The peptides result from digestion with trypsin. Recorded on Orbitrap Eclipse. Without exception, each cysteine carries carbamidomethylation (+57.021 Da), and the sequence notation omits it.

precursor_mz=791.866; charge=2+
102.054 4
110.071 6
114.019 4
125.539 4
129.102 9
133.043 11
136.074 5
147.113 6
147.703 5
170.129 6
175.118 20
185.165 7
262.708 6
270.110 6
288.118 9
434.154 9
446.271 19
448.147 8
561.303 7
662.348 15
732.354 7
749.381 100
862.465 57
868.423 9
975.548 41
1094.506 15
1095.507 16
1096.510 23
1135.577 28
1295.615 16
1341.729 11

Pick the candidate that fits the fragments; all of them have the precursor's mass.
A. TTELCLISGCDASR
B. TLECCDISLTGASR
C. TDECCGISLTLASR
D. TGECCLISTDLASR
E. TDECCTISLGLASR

D, sequence TGECCLISTDLASR. Ion matches (b and y): 1 for A, 1 for B, 2 for C, 11 for D and 2 for E.

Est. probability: 0.99
Interpreted peaks: 175.118 is y1; 446.271 is y4; 561.303 is y5; 662.348 is y6; 749.381 is y7; 862.465 is y8; 975.548 is y9; 1135.577 is y10; 1295.615 is y11; 288.118 is b3; 448.147 is b4; 732.354 is y7-NH3; 270.110 is b3-H2O; 434.154 is int(CCL); 102.054 is imm(E); 133.043 is imm(C(cam))